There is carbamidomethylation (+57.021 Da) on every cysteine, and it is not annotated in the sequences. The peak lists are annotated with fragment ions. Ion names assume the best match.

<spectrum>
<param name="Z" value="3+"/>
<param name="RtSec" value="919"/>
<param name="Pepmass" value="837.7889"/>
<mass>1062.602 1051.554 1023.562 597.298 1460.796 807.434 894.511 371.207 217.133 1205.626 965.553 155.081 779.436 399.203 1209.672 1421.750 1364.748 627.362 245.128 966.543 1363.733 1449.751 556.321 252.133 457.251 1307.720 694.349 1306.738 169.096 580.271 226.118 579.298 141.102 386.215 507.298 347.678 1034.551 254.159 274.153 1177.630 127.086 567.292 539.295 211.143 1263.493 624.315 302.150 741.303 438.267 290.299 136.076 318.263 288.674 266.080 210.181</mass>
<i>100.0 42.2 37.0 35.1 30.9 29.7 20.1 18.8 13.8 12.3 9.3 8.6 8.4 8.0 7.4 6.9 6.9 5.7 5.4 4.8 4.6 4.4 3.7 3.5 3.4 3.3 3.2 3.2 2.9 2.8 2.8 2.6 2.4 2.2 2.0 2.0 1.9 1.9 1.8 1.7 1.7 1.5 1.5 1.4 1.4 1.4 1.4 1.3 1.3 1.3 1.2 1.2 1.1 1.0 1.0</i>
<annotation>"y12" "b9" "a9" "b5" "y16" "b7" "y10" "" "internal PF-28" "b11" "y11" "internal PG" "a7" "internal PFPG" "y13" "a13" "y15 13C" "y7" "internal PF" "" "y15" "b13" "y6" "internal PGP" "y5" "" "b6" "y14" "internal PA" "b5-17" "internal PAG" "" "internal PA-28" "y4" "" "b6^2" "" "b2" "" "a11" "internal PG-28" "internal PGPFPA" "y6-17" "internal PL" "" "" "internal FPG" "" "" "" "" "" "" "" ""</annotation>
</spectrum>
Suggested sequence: RPEVDPLPFPGPFPAGPLAVAGGPR [0.99]
Elemental formula: C118H179N31O30 | Intensity explained: 90% | Backbone bonds with an ion: 15 of 24 | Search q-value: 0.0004 | Precursor neutral mass: 2510.345 Da

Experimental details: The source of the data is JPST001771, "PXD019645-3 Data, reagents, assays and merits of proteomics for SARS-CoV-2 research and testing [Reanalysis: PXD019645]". Cell lysates digested, peptides fractionated into many fractions (possibly stable isotope labelled), analysed by LC-MS/MS on an Orbitrap Fusion Lumos; reanalysed with MaxQuant. Experimental condition: material: cells. The protease here was trypsin. Data were collected on Orbitrap Fusion Lumos.